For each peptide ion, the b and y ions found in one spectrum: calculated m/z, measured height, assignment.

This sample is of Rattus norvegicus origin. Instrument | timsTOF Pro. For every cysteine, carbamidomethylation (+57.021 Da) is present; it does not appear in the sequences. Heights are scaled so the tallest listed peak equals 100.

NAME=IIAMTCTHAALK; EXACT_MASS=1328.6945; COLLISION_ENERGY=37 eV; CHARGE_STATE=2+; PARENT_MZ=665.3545
Mass|Height|assignment
227.18|72|b2
298.21|20|b3
429.25|70|b4
530.30|48|b5
539.33|56|y5
800.41|46|y7
901.46|37|y8
928.44|56|b8
1032.50|100|y9
1070.51|21|b10
1103.53|42|y10

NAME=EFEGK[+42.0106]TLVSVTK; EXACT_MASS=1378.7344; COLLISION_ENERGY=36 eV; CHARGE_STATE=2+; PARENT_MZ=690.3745
Mass|Height|assignment
248.16|32|y2
347.23|24|y3
406.16|58|b3
434.26|91|y4
463.18|35|b4
533.33|34|y5
633.29|15|b5
646.41|68|y6
734.34|22|b6
747.46|100|y7
847.42|34|b7
917.57|30|y8
946.49|21|b8
974.59|28|y9
1033.52|24|b9
1103.63|43|y10
1132.59|23|b10

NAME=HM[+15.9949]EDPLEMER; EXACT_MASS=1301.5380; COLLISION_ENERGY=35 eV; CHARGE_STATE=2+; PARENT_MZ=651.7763
Mass|Height|assignment
285.10|69|b2
304.16|87|y2
435.20|37|y3
529.17|80|b4
564.24|71|y4
677.33|23|y5
739.31|83|b6
774.38|100|y6
868.35|69|b7
889.41|46|y7
999.39|31|b8
1018.45|59|y8
1128.43|9|b9
1165.49|37|y9

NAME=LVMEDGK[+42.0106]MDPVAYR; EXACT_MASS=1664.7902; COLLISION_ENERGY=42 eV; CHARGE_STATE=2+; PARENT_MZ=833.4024
Mass|Height|assignment
213.16|100|b2
338.18|49|y2
409.22|57|y3
473.24|48|b4
588.27|20|b5
605.34|49|y5
720.37|34|y6
815.40|43|b7
851.41|65|y7
946.44|21|b8
1021.51|73|y8
1061.46|43|b9
1078.54|51|y9
1193.56|42|y10
1322.60|22|y11
1453.65|27|y12

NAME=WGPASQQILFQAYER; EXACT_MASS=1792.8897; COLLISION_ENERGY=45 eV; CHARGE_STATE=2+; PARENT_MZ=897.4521
Mass|Height|assignment
304.16|100|y2
341.16|99|b3
412.20|79|b4
467.22|57|y3
538.26|91|y4
627.29|71|b6
666.32|84|y5
755.35|72|b7
813.39|62|y6
868.43|49|b8
926.47|59|y7
981.52|51|b9
1167.62|50|y9

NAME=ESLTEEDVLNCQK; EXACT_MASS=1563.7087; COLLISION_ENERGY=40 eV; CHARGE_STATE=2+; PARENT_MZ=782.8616
Mass|Height|assignment
275.17|43|y2
330.17|30|b3
431.21|23|b4
435.20|8|y3
549.24|100|y4
560.26|29|b5
662.33|45|y5
689.30|21|b6
761.40|18|y6
804.33|13|b7
876.42|23|y7
903.39|9|b8
1005.47|7|y8
1016.48|19|b9
1134.51|18|y9
1235.56|18|y10